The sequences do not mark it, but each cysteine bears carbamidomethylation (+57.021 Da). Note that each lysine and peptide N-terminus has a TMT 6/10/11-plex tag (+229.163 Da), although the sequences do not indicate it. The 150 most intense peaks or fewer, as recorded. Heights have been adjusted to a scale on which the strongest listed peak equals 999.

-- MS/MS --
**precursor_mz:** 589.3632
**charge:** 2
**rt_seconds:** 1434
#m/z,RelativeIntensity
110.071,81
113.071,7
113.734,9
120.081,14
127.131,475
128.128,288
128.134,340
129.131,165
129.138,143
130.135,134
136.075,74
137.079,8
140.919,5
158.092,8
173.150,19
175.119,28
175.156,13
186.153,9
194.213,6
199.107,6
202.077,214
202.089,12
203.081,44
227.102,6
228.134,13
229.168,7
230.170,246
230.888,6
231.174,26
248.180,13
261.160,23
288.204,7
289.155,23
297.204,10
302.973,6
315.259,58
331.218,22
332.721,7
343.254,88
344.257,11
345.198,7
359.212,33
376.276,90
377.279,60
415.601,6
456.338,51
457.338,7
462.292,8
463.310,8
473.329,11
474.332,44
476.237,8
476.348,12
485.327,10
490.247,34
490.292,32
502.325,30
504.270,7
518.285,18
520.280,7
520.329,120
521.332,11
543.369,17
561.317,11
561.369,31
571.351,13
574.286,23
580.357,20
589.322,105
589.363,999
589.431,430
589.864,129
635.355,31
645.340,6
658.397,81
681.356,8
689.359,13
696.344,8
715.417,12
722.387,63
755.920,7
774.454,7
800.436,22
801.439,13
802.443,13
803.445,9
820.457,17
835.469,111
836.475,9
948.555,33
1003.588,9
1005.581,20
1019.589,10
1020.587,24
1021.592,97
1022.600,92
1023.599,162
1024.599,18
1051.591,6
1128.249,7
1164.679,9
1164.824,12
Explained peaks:
376.276	y1 +K
463.310	y2 +S
520.329	y3 +G
635.355	y4 +D
722.387	y5 +S
835.469	y6 +L
343.254	b1 +I
456.338	b2 +L
543.369	b3 +S
658.397	b4 +D
715.417	b5 +G
802.443	b6 +S
315.259	a1
774.454	a6
580.357	prec-18^2
589.363	prec^2
230.170	cleaved tag
127.131	tag reporter
128.128	tag reporter
128.134	tag reporter
129.131	tag reporter
129.138	tag reporter
130.135	tag reporter
231.174	cleaved tag+i
344.257	b1+i
457.338	b2+i
521.332	y3+i
589.864	prec^2+i
803.445	b6+i
836.475	y6+i
Rank 1: ILSDGSK
Confidence: 99%
Monoisotopic mass: 1176.7120 Da; Source protein: Histidine kinase (EU348_21810, A0A411DTK4); Position in protein: 122-128; Observed mass: 1176.712 Da

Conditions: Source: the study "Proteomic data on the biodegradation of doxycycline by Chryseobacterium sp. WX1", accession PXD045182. The biological source of the sample is Chryseobacterium sp. P567. Sample conditions: strain: WX1; material: cells; time: 24 h; medium: doxycycline degradation medium. Proteolysis: trypsin. The instrument was Orbitrap Exploris 480, and the fragmentation method was HCD.